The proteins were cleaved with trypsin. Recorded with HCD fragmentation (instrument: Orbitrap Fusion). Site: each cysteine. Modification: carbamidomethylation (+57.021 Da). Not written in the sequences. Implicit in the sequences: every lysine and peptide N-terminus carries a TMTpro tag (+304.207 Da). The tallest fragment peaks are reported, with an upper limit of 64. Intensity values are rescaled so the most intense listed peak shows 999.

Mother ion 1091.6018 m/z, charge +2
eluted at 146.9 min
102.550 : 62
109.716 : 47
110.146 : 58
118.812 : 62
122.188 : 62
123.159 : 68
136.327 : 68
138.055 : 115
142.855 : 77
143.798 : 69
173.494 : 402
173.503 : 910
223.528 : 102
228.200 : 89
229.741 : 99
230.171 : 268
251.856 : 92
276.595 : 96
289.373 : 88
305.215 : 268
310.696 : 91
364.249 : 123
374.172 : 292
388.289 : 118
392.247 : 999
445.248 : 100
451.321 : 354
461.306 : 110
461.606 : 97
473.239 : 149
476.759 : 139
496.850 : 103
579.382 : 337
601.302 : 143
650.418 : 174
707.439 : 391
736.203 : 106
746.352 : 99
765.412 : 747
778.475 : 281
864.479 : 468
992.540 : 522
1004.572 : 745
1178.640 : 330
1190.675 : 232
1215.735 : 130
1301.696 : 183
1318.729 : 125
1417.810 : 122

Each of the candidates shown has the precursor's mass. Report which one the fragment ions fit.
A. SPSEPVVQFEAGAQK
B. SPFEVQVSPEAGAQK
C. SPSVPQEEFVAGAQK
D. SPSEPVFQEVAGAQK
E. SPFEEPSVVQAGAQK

It is B, SPFEVQVSPEAGAQK.

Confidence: almost certain
Annotation:
305.215: tag ion
364.249: a1
374.172: int PFE
392.247: b1
451.321: y1
461.306: a2
473.239: int PFEV
579.382: y2
601.302: int PFEVQ
650.418: y3
707.439: y4
765.412: b4
778.475: y5
864.479: b5
992.540: b6
1004.572: y7
1178.640: b8
1190.675: y9
1301.696: y10-NH3
1318.729: y10
1417.810: y11